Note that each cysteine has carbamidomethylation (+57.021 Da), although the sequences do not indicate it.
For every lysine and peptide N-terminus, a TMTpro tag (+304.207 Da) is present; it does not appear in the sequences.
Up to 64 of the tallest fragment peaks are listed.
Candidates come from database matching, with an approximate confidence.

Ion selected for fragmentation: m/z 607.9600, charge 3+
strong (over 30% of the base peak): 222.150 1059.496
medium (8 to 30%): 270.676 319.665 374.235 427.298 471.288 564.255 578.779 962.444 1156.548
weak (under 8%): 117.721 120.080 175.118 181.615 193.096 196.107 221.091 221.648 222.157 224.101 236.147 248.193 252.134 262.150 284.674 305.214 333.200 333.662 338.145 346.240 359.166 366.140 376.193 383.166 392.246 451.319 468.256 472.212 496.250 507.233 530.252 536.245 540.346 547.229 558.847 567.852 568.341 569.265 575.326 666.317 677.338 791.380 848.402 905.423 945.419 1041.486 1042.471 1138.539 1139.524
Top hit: S[+79.9663]PPPPGGGNLGMNSR
Match confidence: confident
Modifications: phosphorylation on S1
Precursor mass error: +0.9 ppm
Matched intensity: 42%
Bond coverage: 14 of 14
Source protein: Myocyte-specific enhancer factor 2A (MEF2A, Q02078)
Position in protein: 255-269
Precursor neutral mass: 1820.858 Da
Residues the ladder does not order: none
Ion assignments:
y1: 175.118
int. PPG: 252.134
y2: 262.150
whole tag: 305.214
y3-17: 359.166
y3: 376.193
int. PGGGN: 383.166
b2-98: 471.288
b1: 472.212
int. PGGGNL: 496.250
y4: 507.233
y11^2+: 530.252
y5-17: 547.229
y5: 564.255
b3-98: 568.341
b2: 569.265
y12^2+: 578.779
b3: 666.317
y6: 677.338
y7: 791.380
y8: 848.402
y9: 905.423
y10-17: 945.419
y10: 962.444
y11-18: 1041.486
y11-17: 1042.471
y11: 1059.496
y12-18: 1138.539
y12-17: 1139.524
y12: 1156.548

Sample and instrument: This sample is of Homo sapiens origin. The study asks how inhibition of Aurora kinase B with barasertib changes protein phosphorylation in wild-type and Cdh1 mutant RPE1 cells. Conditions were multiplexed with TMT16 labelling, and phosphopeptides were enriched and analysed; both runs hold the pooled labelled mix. The sample: strain: RPE1; material: cells; tmt mix: wild type and Cdh1 mutant, barasertib and untreated. The sample was digested using trypsin. Spectra were recorded on Orbitrap Eclipse using HCD fragmentation.